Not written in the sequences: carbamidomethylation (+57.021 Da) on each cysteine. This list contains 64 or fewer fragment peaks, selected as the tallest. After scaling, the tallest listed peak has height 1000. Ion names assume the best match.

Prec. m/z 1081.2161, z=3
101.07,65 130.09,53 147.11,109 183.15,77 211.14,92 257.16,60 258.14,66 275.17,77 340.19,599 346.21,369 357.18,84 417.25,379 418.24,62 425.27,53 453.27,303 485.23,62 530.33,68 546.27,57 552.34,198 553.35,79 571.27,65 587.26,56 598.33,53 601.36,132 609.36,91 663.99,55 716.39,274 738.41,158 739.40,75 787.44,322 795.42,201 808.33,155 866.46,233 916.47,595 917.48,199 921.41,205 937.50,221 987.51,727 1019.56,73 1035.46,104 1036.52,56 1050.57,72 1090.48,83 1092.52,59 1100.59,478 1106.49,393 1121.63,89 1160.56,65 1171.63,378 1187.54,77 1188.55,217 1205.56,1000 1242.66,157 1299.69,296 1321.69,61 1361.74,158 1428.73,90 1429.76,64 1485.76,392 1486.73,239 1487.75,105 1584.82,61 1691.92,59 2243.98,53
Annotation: 101.07 immonium Q | 130.09 y1-NH3+ | 147.11 y1+ | 183.15 internal-PI-CO | 211.14 internal-PI | 257.16 y2-H2O+ | 258.14 y2-NH3+ | 275.17 y2+ | 340.19 internal-PIE | 346.21 y3+ | 357.18 b3+ | 417.25 y4+ | 453.27 internal-PIEI | 530.33 y5+ | 552.34 internal-PIEIV | 601.36 y6+ | 609.36 internal-PIEIVG | 716.39 y7+ | 787.44 y8+ | 808.33 b7+ | 916.47 y9+ | 921.41 b8+ | 987.51 y10+ | 1035.46 b9+ | 1100.59 y11+ | 1106.49 b10+ | 1171.63 y12+ | 1187.54 b11-H2O+ | 1188.55 b11-NH3+ | 1205.56 b11+ | 1242.66 y13+ | 1299.69 y14+ | 1428.73 y15+ | 1485.76 y16+ | 1584.82 y17+
Peptide: VEQYCGALNAVPIEIVGEGAALAEADALAAQK 99%
Precursor mass error: -2.2 ppm; Intensity explained: 75%; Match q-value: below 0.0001; Neutral mass: 3240.626 Da

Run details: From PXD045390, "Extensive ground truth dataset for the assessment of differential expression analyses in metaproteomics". FASP (pure cultures, matrix 1) or S-Trap (matrices 2, 3) lysis and tryptic digestion, C18 desalting; peptides mixed at defined ratios; 1 µg on 75 cm C18 nanoLC, 140 min gradient, Orbitrap Exploris 480 DDA top15. Enzyme: trypsin. Tandem mass spectra were obtained on Orbitrap Exploris 480 by means of HCD fragmentation.